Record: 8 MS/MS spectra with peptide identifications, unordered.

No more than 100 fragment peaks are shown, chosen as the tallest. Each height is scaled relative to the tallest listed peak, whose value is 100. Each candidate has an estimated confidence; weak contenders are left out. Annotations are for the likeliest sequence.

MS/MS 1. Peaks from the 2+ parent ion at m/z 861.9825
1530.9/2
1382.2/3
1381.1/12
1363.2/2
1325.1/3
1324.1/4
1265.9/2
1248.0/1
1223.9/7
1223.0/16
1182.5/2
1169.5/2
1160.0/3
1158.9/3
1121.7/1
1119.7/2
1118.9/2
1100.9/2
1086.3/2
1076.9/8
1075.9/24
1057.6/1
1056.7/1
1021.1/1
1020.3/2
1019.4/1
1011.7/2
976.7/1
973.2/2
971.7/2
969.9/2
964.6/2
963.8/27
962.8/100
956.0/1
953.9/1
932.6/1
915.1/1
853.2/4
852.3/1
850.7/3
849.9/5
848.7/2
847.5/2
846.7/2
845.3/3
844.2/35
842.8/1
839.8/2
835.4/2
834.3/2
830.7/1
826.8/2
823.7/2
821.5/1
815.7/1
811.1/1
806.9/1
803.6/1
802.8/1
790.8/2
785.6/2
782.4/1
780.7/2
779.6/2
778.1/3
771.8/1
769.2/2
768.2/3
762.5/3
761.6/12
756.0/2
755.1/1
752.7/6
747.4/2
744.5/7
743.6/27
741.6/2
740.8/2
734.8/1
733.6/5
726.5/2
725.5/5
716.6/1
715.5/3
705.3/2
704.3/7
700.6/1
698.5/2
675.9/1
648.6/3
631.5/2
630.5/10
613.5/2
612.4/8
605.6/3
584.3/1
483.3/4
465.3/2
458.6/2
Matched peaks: {"y4": 458.6, "y5 +F": 605.6, "y6 +F": 752.7, "y8 +PI": 962.8, "y9 +I": 1075.9, "y10 +F": 1223.0, "y11 +T": 1324.1, "y12 +G": 1381.1, "b7": 648.6, "b8 +I": 761.6, "b10 +PI": 971.7, "b12 +FF": 1265.9, "b6-H2O": 483.3, "b7-H2O": 630.5, "b8-H2O": 743.6, "a8": 733.6, "precursor-H2O 2+": 853.2, "b7-H2O isotope": 631.5, "b8-H2O isotope": 744.5, "b8 isotope": 762.5, "y8 isotope": 963.8, "y9 isotope": 1076.9, "y10 isotope": 1223.9, "y11 isotope": 1325.1, "y12 isotope": 1382.2}
Best match: EGGVGTFIPIFFGLLR [99%]
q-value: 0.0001; Source protein: GRAM domain-containing protein (SELMODRAFT_109689, D8S6U6); Location: 120-135; Measured neutral mass: 1721.950 Da

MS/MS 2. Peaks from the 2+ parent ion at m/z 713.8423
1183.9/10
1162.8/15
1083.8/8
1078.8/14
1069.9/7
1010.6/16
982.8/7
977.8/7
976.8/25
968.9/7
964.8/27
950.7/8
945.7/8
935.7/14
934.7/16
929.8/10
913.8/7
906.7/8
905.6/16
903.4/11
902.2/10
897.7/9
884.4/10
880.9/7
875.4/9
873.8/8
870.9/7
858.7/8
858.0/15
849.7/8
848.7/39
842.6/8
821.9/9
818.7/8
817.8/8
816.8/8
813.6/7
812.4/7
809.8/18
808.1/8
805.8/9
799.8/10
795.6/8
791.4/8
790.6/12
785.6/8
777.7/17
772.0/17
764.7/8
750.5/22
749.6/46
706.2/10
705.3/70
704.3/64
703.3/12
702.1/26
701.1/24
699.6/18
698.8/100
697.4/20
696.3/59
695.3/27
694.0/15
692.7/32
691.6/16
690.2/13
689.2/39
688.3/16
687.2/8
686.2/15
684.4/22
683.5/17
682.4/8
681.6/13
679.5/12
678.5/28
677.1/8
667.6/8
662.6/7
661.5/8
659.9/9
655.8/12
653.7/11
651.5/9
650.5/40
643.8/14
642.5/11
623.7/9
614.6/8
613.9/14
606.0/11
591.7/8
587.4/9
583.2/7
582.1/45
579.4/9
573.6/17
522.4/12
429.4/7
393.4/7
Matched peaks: {"y3 +SMR": 393.4, "y4 +E": 522.4, "y5 +Q": 650.5, "y6 +V": 749.6, "y7 +V": 848.7, "y8 +Q": 976.8, "y9 +W": 1162.8, "y9 2+": 582.1, "b4": 579.4, "b5 +V": 678.5, "b6 +V": 777.7, "b7 +Q": 905.6, "b5-NH3": 661.5, "precursor-H2O 2+": 705.3, "y5 isotope": 651.5, "b5 isotope": 679.5, "y6 isotope": 750.5, "y7 isotope": 849.7, "b7 isotope": 906.7, "y8 isotope": 977.8}
Best match: YTWQVVQESMR [99%]
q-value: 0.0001; Measured neutral mass: 1425.670 Da

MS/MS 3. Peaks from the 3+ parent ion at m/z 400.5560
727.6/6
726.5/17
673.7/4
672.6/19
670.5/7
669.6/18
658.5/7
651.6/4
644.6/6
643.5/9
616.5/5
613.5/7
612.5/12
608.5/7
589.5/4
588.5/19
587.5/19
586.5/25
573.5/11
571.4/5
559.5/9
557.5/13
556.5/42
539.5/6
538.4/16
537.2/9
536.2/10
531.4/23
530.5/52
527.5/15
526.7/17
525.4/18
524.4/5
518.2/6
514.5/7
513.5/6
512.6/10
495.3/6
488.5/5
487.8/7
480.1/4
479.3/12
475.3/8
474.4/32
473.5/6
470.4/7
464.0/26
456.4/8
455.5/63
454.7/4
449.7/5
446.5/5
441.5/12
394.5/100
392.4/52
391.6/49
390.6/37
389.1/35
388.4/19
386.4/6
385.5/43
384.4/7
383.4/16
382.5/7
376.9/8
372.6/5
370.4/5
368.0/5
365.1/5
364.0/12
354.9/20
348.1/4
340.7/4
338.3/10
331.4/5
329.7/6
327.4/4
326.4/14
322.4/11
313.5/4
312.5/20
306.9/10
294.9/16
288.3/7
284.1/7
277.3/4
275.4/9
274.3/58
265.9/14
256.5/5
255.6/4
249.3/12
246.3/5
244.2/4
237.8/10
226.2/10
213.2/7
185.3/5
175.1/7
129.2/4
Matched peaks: {"y1 +R": 175.1, "y2 +V": 274.3, "y4 +AE": 474.4, "y4 2+": 237.8, "y5 +N": 588.5, "y5 2+": 294.9, "y6 2+ +S": 338.3, "b2 +KP": 226.2, "b4 +WI": 525.4, "b5 +S": 612.5, "b5 2+": 306.9, "b6 +N": 726.5, "b6 2+": 364.0, "b8 2+ +AE": 464.0, "b6-H2O 2+": 354.9, "y4 isotope": 475.3, "y5 isotope": 589.5, "b6 isotope": 727.6}
Best match: KPWISNAEVR [99%]
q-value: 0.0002; Source protein: Heat shock 70 kDa protein 17 (SELMODRAFT_443553, D8S265); Location: 732-741; Measured neutral mass: 1198.646 Da

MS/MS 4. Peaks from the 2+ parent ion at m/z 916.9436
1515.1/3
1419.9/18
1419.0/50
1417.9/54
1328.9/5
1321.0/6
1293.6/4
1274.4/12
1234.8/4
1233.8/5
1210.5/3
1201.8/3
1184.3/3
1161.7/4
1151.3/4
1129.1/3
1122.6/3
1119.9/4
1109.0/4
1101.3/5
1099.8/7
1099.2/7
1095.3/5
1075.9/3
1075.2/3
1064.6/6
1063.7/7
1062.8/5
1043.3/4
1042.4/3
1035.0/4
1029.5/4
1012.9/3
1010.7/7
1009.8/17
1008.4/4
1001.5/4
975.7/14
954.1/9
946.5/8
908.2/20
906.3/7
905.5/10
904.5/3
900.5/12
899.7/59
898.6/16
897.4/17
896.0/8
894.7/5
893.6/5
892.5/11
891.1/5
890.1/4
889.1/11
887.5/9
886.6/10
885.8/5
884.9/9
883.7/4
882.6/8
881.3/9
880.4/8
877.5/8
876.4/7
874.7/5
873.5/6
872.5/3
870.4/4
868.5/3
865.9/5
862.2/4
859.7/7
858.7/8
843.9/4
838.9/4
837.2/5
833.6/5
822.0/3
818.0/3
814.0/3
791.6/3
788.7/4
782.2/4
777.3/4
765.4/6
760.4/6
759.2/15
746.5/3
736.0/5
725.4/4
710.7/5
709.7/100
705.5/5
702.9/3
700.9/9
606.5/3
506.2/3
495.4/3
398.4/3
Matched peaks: {"y5": 606.5, "y9": 975.7, "y10 +S": 1062.8, "y12 +GN": 1233.8, "y14 +PS": 1417.9, "y14 2+": 709.7, "y15 2+ +V": 759.2, "b10": 858.7, "b15": 1328.9, "b5-H2O": 398.4, "precursor-H2O 2+": 908.2, "y12 isotope": 1234.8, "y14 isotope": 1419.0}
Best match: ATGSVPSGNSPGNTTWTAK [95%]
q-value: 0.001; Measured neutral mass: 1831.873 Da

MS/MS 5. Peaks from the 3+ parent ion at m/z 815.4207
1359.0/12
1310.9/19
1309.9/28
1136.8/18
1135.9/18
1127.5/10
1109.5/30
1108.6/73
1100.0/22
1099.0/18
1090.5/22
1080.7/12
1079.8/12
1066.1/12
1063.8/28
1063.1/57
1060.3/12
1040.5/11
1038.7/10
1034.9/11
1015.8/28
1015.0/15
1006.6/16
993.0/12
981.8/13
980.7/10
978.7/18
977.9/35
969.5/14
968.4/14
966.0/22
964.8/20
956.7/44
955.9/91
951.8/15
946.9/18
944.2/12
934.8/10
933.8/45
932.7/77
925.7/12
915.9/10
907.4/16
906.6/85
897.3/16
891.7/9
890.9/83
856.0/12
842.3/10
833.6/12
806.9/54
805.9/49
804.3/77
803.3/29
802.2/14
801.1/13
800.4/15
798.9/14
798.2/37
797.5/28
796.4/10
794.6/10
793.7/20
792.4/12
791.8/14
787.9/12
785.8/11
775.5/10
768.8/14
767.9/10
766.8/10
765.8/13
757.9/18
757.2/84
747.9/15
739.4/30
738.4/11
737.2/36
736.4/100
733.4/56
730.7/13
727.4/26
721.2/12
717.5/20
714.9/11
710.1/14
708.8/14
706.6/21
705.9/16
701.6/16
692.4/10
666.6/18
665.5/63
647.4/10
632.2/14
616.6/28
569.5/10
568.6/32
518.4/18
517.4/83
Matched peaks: {"y4": 517.4, "y5 +V": 616.6, "y6 +T": 717.5, "y7 +S": 804.3, "y8 +F": 951.8, "y9 +S": 1038.7, "y10 2+ +P": 568.6, "y13 2+ +FDD": 757.2, "y14 2+ +V": 806.9, "y15 2+ +A": 842.3, "y16 2+ +P": 890.9, "b6": 665.5, "b8 +PA": 833.6, "b9 +V": 932.7, "b10 +F": 1079.8, "b18 2+": 964.8, "y10 or b21 2+": 1135.9, "y4 isotope": 518.4, "b6 isotope": 666.6, "b9 isotope": 933.8}
Best match: TQPPQLPAVFDDPSFSTVTIQR [99%]
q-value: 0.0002; Measured neutral mass: 2443.240 Da

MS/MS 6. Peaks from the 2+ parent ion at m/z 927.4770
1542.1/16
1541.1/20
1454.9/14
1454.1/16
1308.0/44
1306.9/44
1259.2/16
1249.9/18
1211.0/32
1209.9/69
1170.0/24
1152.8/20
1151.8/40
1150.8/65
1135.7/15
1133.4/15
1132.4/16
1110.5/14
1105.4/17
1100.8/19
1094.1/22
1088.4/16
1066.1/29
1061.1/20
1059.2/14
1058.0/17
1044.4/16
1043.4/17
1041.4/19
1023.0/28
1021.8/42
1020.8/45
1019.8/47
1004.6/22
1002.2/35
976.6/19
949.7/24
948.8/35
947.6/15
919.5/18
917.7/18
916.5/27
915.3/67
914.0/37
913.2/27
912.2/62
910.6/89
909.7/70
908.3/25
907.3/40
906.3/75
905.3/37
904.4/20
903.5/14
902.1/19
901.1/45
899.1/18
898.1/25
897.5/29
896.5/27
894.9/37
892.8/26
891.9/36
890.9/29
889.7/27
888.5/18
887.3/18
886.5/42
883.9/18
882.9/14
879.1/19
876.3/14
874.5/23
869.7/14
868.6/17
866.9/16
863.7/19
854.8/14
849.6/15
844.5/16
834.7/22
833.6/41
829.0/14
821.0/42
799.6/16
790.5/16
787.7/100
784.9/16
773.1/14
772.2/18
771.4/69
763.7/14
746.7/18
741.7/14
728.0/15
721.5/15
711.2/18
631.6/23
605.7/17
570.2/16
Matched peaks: {"y5": 631.6, "y6 +D": 746.7, "y7 +S": 833.6, "y8 +D": 948.8, "y9 +A": 1019.8, "y10 +M": 1150.8, "y11 +V": 1249.9, "y12 +G": 1306.9, "y13 +F": 1454.1, "y14 +S": 1541.1, "b6": 605.7, "y7 isotope": 834.7, "y8 isotope": 949.7, "y10 isotope": 1151.8, "y12 isotope": 1308.0, "y13 isotope": 1454.9, "y14 isotope": 1542.1}
Best match: TLVSFGVMADSDKEQVK [90%]
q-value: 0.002; Measured neutral mass: 1852.939 Da

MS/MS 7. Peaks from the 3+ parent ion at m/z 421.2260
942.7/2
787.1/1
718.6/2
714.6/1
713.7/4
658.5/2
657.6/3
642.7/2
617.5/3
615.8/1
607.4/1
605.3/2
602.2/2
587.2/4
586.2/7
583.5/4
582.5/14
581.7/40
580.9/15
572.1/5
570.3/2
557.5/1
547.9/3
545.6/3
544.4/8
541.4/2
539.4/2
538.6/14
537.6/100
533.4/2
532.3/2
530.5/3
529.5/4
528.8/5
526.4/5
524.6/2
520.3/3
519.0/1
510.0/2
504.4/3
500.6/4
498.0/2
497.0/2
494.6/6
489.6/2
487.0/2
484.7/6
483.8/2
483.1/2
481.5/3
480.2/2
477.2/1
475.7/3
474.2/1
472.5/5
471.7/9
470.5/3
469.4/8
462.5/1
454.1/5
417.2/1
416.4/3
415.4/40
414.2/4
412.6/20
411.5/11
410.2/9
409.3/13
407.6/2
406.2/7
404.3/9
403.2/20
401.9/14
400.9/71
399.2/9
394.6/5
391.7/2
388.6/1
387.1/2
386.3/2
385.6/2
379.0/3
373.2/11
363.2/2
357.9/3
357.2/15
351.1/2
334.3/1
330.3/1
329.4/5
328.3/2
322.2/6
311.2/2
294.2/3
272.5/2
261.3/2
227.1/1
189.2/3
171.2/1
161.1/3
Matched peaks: {"y2 +FK": 294.2, "y4 +LH": 544.4, "y5 2+ +L": 329.4, "y8 2+ +DGL": 471.7, "y9 2+ +M": 537.6, "y10 2+ +S": 580.9, "b2 +TS": 189.2, "b6": 605.3, "b9 2+ +LLH": 484.7, "y4-H2O": 526.4, "a2": 161.1, "precursor-H2O 3+": 415.4, "y4 isotope": 545.6}
Best match: TSMDGLLLHFK [99%]
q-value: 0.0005; Measured neutral mass: 1260.656 Da

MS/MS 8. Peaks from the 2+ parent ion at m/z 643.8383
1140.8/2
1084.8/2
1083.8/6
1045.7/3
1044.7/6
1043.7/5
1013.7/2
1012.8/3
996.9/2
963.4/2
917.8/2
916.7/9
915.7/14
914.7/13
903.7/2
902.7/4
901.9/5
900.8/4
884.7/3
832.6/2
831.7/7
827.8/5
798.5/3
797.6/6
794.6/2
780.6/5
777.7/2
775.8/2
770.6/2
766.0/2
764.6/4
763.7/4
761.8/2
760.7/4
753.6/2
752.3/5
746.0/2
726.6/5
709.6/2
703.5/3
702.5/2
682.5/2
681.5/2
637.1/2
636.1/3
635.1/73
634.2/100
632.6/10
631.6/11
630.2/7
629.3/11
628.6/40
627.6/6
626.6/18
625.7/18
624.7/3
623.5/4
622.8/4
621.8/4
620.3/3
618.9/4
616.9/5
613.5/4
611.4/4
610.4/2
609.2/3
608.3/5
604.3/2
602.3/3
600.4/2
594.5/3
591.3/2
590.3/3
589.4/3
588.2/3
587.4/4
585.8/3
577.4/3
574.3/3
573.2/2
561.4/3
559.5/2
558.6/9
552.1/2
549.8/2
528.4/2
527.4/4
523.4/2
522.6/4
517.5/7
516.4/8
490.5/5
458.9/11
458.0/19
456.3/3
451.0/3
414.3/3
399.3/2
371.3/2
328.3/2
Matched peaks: {"y5": 490.5, "y6 +A": 561.4, "y9 +AQA": 831.7, "b6": 527.4, "b8 +QA": 726.6, "b9 +A": 797.6, "b11 +SQ": 1012.8, "b12 +A": 1083.8, "b13 +G": 1140.8, "b8-NH3": 709.6, "b9 isotope": 798.5, "y9 isotope": 832.6, "b12 isotope": 1084.8}
Best match: AAELAAQAASQAGK [99%]
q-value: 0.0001; Source protein: Agenet domain-containing protein (SELMODRAFT_415212, D8RVD7); Location: 774-787; Measured neutral mass: 1285.662 Da

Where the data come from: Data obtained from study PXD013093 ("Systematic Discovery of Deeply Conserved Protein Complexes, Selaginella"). The material is from Selaginella moellendorffii. Cleavage enzyme: trypsin. MS used: Orbitrap Fusion Lumos. Fragment masses are of low resolution, good to about 0.5 m/z.